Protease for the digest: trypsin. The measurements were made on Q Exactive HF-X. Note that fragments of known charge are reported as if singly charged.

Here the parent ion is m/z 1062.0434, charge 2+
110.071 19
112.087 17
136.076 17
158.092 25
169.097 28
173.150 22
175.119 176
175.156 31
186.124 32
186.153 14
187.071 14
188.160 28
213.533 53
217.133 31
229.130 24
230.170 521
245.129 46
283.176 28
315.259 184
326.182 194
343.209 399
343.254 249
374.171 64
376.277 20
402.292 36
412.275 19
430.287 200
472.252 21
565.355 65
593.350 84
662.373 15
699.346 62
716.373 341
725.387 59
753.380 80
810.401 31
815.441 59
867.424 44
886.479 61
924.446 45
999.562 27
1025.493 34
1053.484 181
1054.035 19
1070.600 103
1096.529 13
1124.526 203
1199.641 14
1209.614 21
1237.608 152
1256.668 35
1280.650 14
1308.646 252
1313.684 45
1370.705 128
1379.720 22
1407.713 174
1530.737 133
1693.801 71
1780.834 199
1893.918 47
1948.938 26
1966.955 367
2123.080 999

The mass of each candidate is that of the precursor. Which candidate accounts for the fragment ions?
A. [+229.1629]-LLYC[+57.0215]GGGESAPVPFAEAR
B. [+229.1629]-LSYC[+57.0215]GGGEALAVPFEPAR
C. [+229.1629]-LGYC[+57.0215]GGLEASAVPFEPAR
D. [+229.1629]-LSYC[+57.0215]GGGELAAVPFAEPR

B: [+229.1629]-LSYC[+57.0215]GGGEALAVPFEPAR. In terms of matched b and y ions, the counts are 6 for A, 27 for B, 12 for C and 25 for D.

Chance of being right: 0.99
Fragment annotation: {"2123.080": "p", "230.170": "tag ion", "343.209": "y3", "716.373": "y6", "1308.646": "b11", "343.254": "b1", "1124.526": "b9", "430.287": "b2", "1780.834": "y17", "326.182": "y3-NH3", "315.259": "a1", "1053.484": "b8", "175.119": "y1", "1407.713": "b12", "1237.608": "b10", "1530.737": "y15", "1370.705": "y14", "1070.600": "y10", "593.350": "b3", "753.380": "b4", "1693.801": "y16", "565.355": "a3", "374.171": "PFE internal", "699.346": "y6-NH3", "886.479": "y8", "725.387": "a4", "815.441": "y7", "245.129": "PF internal", "924.446": "b7", "1313.684": "y13", "867.424": "b6", "402.292": "a2", "1256.668": "y12", "1025.493": "a8", "217.133": "PF-CO internal", "810.401": "b5", "169.097": "PA internal", "999.562": "y9", "158.092": "y1-NH3", "229.130": "y2-NH3", "1379.720": "a12", "1209.614": "a10", "472.252": "y4", "412.275": "b2-H2O", "112.087": "imm R-NH3", "136.076": "imm Y", "1280.650": "a11", "187.071": "GE internal", "1199.641": "y11", "1096.529": "a9"}